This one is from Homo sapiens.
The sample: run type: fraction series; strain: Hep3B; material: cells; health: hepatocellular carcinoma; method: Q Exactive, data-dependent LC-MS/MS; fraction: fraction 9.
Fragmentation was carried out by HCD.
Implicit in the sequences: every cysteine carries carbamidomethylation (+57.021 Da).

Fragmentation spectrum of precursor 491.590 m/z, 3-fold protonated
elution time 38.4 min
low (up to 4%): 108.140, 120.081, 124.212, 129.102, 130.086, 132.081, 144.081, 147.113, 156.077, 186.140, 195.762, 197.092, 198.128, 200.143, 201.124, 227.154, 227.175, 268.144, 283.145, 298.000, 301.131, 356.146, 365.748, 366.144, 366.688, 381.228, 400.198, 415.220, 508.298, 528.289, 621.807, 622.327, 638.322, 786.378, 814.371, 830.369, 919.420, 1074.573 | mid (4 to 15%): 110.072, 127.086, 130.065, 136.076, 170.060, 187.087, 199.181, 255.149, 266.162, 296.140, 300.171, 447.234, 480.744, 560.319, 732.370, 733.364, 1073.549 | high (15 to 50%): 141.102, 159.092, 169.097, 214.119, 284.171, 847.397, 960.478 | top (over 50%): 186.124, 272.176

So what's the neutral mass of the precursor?
With 1.00728 as the proton mass, (m/z − 1.00728) × 3 = 1471.748 Da.

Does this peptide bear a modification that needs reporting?
No, there is none to report.

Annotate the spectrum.
110.07 imm. H
129.10 y1-H2O
130.09 y1-NH3
136.08 imm. Y
147.11 y1
159.09 imm. W
186.12 a2
197.09 b2-NH3
199.18 internal-IL-CO
214.12 b2
227.18 internal-IL
266.16 y2-H2O
272.18 internal-WI-CO
284.17 y2
300.17 internal-WI
301.13 internal-YH
366.69 y6++
400.20 b3
447.23 y3
480.74 y8++
560.32 y4
621.81 y10-NH3++
732.37 y6
830.37 y7-NH3
847.40 y7
960.48 y8

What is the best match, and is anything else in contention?
NVWILDGDLYHK - 99%

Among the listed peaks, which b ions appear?
b2 and b3.